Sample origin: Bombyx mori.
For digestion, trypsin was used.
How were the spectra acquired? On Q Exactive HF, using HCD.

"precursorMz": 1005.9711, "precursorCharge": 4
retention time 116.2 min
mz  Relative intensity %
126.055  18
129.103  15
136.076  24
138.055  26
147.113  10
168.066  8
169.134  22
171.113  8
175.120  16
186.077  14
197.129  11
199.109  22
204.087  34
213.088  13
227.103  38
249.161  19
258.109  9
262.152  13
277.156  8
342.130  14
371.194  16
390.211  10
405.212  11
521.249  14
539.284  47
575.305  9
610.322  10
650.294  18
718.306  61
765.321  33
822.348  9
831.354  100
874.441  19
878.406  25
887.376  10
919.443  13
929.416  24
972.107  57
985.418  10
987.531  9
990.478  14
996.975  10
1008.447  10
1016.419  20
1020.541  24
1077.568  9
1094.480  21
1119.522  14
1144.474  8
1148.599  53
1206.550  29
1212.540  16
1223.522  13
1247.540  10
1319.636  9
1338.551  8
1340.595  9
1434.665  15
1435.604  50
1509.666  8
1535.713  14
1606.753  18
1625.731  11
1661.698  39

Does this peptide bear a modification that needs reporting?
No modifications to list.

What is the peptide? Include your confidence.
- LGEAPAPPTSVGAPSTSQQEEEPVPEPDESELDEMQSR [confident]

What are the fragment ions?
internal PV-CO at 169.134; b2 at 171.113; y1 at 175.120; internal PV at 197.129; internal PT at 199.109; internal PD at 213.088; internal EP at 227.103; internal QE at 258.109; y2 at 262.152; internal EPD at 342.130; b4 at 371.194; y3 at 390.211; y4 at 521.249; b6 at 539.284; y5 at 650.294; y12^2+ at 718.306; y6 at 765.321; y14-H2O^2+ at 822.348; y14^2+ at 831.354; y7 at 878.406; y16^2+ at 929.416; y17-NH3^2+ at 985.418; b11 at 1020.541; b12 at 1077.568; y9 at 1094.480; b13 at 1148.599; y10 at 1223.522; y11 at 1338.551; y12 at 1435.604; y14 at 1661.698

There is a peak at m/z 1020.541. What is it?
The peak at m/z 1020.541 comes from b11, that is, the first 11 residues (LGEAPAPPTSV), charge 1+.

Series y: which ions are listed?
y1, y2, y3, y4, y5, y6, y7, y9, y10, y11, y12, y14 and y16.

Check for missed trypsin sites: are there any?
The peptide contains none.